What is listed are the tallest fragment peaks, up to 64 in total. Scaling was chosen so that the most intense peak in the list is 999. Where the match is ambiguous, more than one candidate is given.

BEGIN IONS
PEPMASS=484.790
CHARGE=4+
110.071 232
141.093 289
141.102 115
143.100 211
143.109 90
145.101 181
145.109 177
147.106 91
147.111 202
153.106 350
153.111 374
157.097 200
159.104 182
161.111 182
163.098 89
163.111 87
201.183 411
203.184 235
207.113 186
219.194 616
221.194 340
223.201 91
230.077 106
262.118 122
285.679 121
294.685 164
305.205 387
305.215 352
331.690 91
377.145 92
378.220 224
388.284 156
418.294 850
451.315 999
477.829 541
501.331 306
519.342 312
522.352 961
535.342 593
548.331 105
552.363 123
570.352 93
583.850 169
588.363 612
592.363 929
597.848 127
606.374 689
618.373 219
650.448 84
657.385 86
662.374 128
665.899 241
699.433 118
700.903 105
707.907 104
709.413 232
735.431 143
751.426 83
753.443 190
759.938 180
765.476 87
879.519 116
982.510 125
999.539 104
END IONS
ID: (+304.21)-ITSFNDK(+304.21)AK(+304.21)
Probability: 0.99
Molecular formula: C66[13C]21H146N21[15N]3O24 | Calculated mass: 1935.1557 Da | Residues whose order the peaks leave open: none
Marked peaks: 451.315: y1 | 522.352: y2 | 477.829: y3²⁺ | 535.342: y4²⁺ | 592.363: y5²⁺ | 665.899: y6²⁺ | 709.413: y7²⁺ | 759.938: y8²⁺ | 418.294: b1 | 519.342: b2 | 606.374: b3 | 753.443: b4 | 982.510: b6 | 707.907: b7²⁺ | 583.850: y5-NH3²⁺ | 657.385: y6-NH3²⁺ | 700.903: y7-NH3²⁺ | 751.426: y8-NH3²⁺ | 501.331: b2-H2O | 588.363: b3-H2O | 735.431: b4-H2O | 230.077: internal ND | 262.118: internal FN | 377.145: internal FND | 548.331: internal DK(+304.21) | 662.374: internal NDK(+304.21) | 305.215: tag ion

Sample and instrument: Sample source (organism): Phaeodactylum tricornutum. Conditions of this sample: material: cells; fraction: fraction 2. The mass spectrometer used for acquisition was LTQ Orbitrap Velos.